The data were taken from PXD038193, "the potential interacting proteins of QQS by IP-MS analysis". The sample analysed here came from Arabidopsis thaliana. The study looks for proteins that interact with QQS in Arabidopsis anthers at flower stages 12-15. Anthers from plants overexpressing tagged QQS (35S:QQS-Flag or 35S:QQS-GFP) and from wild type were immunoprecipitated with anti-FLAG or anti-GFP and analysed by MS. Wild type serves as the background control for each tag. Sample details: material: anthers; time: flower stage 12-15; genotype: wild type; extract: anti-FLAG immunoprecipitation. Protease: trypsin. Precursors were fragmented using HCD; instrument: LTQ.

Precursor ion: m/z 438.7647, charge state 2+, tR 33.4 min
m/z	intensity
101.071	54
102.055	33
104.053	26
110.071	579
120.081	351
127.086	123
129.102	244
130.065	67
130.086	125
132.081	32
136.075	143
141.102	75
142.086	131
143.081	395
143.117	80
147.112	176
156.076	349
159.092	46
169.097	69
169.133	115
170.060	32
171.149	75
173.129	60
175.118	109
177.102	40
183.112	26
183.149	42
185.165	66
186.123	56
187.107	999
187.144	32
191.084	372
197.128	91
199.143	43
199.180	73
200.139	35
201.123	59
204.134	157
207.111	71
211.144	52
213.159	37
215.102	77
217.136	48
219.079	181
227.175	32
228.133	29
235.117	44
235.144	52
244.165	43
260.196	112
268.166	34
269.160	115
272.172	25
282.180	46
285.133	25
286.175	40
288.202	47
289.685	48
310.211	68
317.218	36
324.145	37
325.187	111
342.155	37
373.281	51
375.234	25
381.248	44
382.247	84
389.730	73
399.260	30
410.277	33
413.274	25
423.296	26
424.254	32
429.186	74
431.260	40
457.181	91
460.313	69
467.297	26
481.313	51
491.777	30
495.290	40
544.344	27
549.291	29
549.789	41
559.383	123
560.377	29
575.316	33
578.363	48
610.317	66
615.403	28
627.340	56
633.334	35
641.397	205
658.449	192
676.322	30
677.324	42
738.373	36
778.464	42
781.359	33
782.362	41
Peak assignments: 147.112 [y1 +K]; 260.196 [y2 +L]; 373.281 [y3 +I]; 460.313 [y4 +S]; 559.383 [y5 +V]; 658.449 [y6 +V]; 219.079 [b2 +SM]; 129.102 [y1-H2O]; 130.086 [y1-NH3]; 191.084 [a2]; 104.053 [imm. M]
Putative peptide: SMVVSILK [0.99]
Error: -0.2 ppm; Cleavages seen: 6 of 7; Protein match: Cytochrome P450 98A8 (CYP98A8, Q9CA61); Taxon: Arabidopsis thaliana; Precursor neutral mass: 875.515 Da
Another precursor seems to contribute: DVDGFHPLNIGK (3+, m/z 437.90): 204.134 [y2]; 215.102 [b2]; 317.218 [y3]; 431.260 [y4]; 544.344 [y5]; 641.397 [y6]